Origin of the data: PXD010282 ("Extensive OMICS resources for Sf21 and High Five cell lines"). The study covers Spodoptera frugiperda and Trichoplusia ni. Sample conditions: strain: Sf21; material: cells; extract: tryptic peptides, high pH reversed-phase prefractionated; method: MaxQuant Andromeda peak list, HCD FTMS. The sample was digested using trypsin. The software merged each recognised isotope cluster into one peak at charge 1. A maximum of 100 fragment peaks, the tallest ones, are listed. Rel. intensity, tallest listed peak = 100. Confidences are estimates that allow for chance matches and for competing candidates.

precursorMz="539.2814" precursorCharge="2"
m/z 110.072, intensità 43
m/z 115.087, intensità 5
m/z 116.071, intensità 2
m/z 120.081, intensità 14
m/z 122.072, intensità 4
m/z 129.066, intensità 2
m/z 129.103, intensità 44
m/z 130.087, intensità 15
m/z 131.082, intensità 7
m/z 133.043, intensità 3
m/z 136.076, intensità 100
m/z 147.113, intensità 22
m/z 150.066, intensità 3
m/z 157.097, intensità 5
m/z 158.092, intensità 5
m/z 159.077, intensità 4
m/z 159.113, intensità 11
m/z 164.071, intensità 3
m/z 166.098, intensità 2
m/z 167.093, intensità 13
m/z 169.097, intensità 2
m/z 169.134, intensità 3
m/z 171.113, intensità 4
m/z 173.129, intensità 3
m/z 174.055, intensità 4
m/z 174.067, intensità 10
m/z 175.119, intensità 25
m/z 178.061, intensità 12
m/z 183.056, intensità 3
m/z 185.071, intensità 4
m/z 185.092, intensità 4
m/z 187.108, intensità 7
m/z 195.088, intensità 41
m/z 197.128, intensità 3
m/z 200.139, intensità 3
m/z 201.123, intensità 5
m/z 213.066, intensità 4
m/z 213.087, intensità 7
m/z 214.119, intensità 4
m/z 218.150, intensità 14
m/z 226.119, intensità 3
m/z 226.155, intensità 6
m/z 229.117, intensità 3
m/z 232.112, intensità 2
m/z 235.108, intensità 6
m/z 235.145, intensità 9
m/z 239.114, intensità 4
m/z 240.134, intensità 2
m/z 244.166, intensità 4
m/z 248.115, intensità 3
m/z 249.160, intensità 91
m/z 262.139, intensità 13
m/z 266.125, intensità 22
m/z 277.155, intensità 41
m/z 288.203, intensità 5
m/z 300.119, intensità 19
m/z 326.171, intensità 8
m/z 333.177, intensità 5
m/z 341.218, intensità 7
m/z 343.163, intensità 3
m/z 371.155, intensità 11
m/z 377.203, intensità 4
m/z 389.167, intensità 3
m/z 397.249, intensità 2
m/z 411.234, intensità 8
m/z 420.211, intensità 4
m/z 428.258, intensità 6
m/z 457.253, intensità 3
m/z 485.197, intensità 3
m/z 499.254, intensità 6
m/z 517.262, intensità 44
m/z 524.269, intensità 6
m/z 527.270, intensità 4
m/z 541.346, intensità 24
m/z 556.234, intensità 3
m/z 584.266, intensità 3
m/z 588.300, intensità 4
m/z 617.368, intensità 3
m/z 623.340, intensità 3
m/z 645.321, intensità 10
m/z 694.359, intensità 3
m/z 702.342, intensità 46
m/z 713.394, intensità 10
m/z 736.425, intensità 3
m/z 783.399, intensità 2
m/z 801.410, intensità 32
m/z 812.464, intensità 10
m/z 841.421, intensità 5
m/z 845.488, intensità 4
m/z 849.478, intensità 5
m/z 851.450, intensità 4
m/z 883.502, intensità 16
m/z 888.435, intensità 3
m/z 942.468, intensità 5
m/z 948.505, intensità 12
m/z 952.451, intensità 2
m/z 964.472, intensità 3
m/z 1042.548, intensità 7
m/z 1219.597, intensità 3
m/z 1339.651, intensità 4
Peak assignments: 147.113 -> y1+ +K | 218.150 -> y2+ +A | 333.177 -> y3+ +D | 420.211 -> y4+ +S | 517.262 -> y5+ +P | 588.300 -> y6+ +A | 645.321 -> y7+ +G | 702.342 -> y8+ +G | 801.410 -> y9+ +V | 964.472 -> y10+ +Y | 277.155 -> b2+ +LY | 129.103 -> y1-H2O+ | 130.087 -> y1-NH3+ | 200.139 -> y2-H2O+ | 201.123 -> y2-NH3+ | 499.254 -> y5-H2O+ | 343.163 -> y8-NH3++ | 783.399 -> y9-H2O+ | 249.160 -> a2+ | 129.066 -> GA internal | 157.097 -> VG internal | 169.097 -> AP internal | 185.092 -> PS internal | 214.119 -> VGG internal | 226.119 -> GAP internal | 300.119 -> PSD internal | 371.155 -> APSD internal | 136.076 -> immonium Y
Top hit: LYVGGAPSDAK
How sure: almost certain
Close rivals: none
Chemical formula: C48H76N12O16
Stretches of unproven order: none